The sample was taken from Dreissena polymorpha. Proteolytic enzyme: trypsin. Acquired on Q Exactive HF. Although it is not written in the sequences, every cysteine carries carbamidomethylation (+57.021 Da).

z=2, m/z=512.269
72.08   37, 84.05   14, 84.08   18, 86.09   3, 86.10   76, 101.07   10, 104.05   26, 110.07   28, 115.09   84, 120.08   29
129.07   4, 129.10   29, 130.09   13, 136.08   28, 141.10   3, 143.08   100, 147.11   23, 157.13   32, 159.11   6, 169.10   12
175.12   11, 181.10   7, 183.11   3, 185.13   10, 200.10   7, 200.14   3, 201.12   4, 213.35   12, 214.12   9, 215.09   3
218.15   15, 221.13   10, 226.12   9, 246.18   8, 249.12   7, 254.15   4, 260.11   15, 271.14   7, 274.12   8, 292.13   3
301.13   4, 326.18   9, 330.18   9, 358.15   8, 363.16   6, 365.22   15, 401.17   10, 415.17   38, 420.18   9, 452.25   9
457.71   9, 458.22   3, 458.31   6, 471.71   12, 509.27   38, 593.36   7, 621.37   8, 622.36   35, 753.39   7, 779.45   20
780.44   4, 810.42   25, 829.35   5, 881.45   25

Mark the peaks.
147.11 (y1 +K), 218.15 (y2 +A), 365.22 (y3 +F), 452.25 (y4 +S), 509.27 (y5 +G), 622.36 (y6 +L), 810.42 (y8 +GM), 881.45 (y9 +A), 143.08 (b2 +AA), 214.12 (b3 +A), 271.14 (b4 +G), 129.10 (y1-H2O), 130.09 (y1-NH3), 200.14 (y2-H2O), 201.12 (y2-NH3), 115.09 (a2), 101.07 (int. AG-CO), 129.07 (int. AG), 200.10 (int. AAG), 260.11 (int. AGM), 274.12 (int. GSF-H2O), 292.13 (int. GSF), 363.16 (int. GSFA), 84.08 (imm K-NH3), 86.10 (imm L/I), 104.05 (imm M), 120.08 (imm F)

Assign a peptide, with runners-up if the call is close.
AAAGMLGSFAK [near certain, 99%]

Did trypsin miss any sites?
No.